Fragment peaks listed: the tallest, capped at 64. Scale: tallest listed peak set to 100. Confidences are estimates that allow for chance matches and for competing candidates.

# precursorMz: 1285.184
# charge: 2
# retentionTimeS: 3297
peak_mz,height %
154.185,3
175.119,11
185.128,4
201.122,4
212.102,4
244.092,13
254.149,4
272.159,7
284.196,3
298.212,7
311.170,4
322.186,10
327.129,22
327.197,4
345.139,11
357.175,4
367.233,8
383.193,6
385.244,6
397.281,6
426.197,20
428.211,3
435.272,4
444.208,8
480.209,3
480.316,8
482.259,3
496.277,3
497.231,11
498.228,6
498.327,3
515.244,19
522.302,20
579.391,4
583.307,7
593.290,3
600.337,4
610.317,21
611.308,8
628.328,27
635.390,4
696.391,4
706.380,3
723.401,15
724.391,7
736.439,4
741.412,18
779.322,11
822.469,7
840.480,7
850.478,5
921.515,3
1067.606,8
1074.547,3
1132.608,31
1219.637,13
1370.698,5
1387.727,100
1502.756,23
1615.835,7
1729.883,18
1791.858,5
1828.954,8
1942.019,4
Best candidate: DQTVALLVNLDPASPNANTISLFR, secure, 99%
PTMs: none; Backbone bonds with an ion: 20 of 23; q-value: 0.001; Precursor neutral mass: 2568.353 Da
Matched peaks:
- y(1), 175.119
- int AL, 185.128
- int TV, 201.122
- int PN, 212.102
- b(2), 244.092
- int TVA-H2O, 254.149
- int TVA, 272.159
- int VAL, 284.196
- int ALL, 298.212
- y(2), 322.186
- b(3)-H2O, 327.129
- b(3), 345.139
- int TVAL, 385.244
- int VALL, 397.281
- b(4)-H2O, 426.197
- y(3), 435.272
- b(4), 444.208
- b(5)-H2O, 497.231
- int PNANT, 498.228
- b(5), 515.244
- y(4), 522.302
- a(6), 600.337
- b(6)-H2O, 610.317
- b(6)-NH3, 611.308
- b(6), 628.328
- y(5), 635.390
- b(7)-H2O, 723.401
- b(7)-NH3, 724.391
- y(6), 736.439
- b(7), 741.412
- b(8)-H2O, 822.469
- b(8), 840.480
- y(7), 850.478
- y(8), 921.515
- b(10), 1067.606
- y(10), 1132.608
- y(11), 1219.637
- y(13)-NH3, 1370.698
- y(13), 1387.727
- y(14), 1502.756
- y(15), 1615.835
- y(16), 1729.883
- y(17), 1828.954
- y(18), 1942.019

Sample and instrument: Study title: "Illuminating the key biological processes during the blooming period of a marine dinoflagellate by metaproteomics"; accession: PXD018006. The sample was prepared from Prorocentrum donghaiense. The sample: material: cells (field phytoplankton); setting: coastal sea, dinoflagellate bloom area; extract: tryptic peptides, high-pH reversed-phase fraction. Peptides were generated by digestion with trypsin. The spectra come from Q Exactive HF, and fragmentation was by HCD.